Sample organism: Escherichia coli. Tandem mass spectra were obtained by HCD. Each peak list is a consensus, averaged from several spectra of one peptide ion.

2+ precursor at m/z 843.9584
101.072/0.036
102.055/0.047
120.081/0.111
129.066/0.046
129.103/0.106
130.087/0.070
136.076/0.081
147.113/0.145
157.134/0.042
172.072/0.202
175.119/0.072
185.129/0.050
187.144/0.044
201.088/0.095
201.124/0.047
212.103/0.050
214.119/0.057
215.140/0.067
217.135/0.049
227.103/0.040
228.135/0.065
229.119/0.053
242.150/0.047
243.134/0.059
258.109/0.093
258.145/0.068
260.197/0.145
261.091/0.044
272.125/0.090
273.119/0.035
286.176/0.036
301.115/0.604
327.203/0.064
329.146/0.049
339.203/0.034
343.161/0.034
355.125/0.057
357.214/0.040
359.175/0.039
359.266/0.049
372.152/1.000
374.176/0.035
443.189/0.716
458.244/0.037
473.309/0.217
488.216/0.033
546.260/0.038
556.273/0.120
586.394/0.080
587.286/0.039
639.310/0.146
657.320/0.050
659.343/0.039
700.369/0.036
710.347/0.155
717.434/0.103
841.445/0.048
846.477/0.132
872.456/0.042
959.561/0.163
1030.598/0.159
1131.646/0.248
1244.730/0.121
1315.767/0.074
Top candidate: [Carbamyl]-GAEAALTALEMINVLK 0.99
Mods: carbamylation on the N-terminus
Chemical formula: C73H127N19O24S
Theoretical neutral mass: 1685.9022 Da
Matched intensity: 84%
Bond coverage: 14 of 15
Protein: 6,7-dimethyl-8-ribityllumazine synthase (ribE, P61714)
Organism: Escherichia coli
Ion assignments: immonium E 102.055, y1-H2O 129.103, y1-NH3 130.087, y1 147.113, internal-AL-CO 157.134, b2 172.072, internal-AL 185.129, internal-LT-CO 187.144, internal-AE 201.088, internal-NV 214.119, internal-LT 215.140, internal-IN 228.135, internal-LE 243.134, y2 260.197, internal-EM 261.091, internal-AEA 272.125, a3 273.119, internal-ALT 286.176, b3 301.115, internal-INV 327.203, internal-AEAA 343.161, internal-AALT 357.214, internal-MIN 359.175, y3 359.266, b4 372.152, internal-LEM 374.176, b5 443.189, internal-MINV 458.244, y4 473.309, internal-EMIN 488.216, b6 556.273, y5 586.394, b7-H2O 639.310, b7 657.320, b8-H2O 710.347, y6 717.434, b9 841.445, y7 846.477, y8 959.561, y9 1030.598, y10 1131.646, y11 1244.730, y12 1315.767